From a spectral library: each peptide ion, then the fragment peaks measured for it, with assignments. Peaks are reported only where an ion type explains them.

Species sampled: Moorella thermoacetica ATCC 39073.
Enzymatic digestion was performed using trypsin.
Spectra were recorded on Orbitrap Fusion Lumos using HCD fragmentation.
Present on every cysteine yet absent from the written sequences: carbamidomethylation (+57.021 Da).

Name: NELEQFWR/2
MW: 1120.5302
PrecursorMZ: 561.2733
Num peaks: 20
120.08 10 immonium F
159.09 6 immonium W
175.12 32 y1+
216.10 36 a2+
226.08 18 b2-H2O+
230.11 5 int(EQ-CO)
244.09 39 b2+
258.11 6 int(EQ)
340.15 7 b3-NH3+
344.17 6 y2-NH3+
357.18 14 b3+
361.20 14 y2+
508.27 23 y3+
619.30 8 y4-NH3+
636.33 44 y4+
747.36 14 y5-H2O+
748.34 6 y5-NH3+
765.37 84 y5+
878.45 100 y6+
1007.49 8 y7+
Probability: 99%

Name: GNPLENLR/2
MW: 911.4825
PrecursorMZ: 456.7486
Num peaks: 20
155.05 18 b2-NH3+
172.07 18 b2+
175.12 30 y1+
183.15 41 int(PL-CO)
211.14 16 int(PL)
215.14 4 int(LE-CO)
243.13 5 int(LE)
252.10 8 b3-NH3+
271.18 4 y2-NH3+
288.20 11 y2+
357.17 7 int(LEN)
362.21 4 y6-H2O++
362.70 4 y6-NH3++
371.22 93 y6++
402.25 22 y3+
513.28 9 y4-H2O+
531.29 95 y4+
644.37 90 y5+
724.40 4 y6-NH3+
741.43 100 y6+
Probability: 99%

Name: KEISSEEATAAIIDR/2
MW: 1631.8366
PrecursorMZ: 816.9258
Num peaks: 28
143.08 4 int(AA)
175.12 44 y1+
240.13 31 b2-H2O+
241.12 8 b2-NH3+
258.14 15 b2+
273.12 6 y2-NH3+
312.15 6 int(EIS-H2O)
330.16 6 int(EIS)
343.23 6 a3+
353.22 15 b3-H2O+
371.23 16 b3+
403.23 6 y3+
440.25 5 b4-H2O+
458.26 6 b4+
587.35 11 y5+
658.39 8 y6+
759.44 20 y7+
803.38 10 b7+
807.92 13 parent-H2O++
830.47 27 y8+
959.52 37 y9+
1088.57 26 y10+
1175.59 47 y11+
1244.61 7 y12-H2O+
1262.62 100 y12+
1375.71 61 y13+
1486.73 7 y14-H2O+
1504.74 31 y14+
Probability: 99%

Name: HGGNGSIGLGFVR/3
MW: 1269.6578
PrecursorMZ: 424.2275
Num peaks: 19
110.07 16 immonium H
120.08 14 immonium F
175.12 34 y1+
195.09 10 b2+
246.60 6 b6-H2O++
257.16 9 y2-NH3+
274.19 6 y2+
286.11 8 int(GGNG)
349.13 8 b4-NH3+
421.26 12 y3+
478.28 90 y4+
482.21 7 a6+
492.20 44 b6-H2O+
510.21 54 b6+
591.36 19 y5+
648.38 100 y6+
662.30 9 b8-H2O+
680.31 22 b8+
761.47 8 y7+
Probability: 99%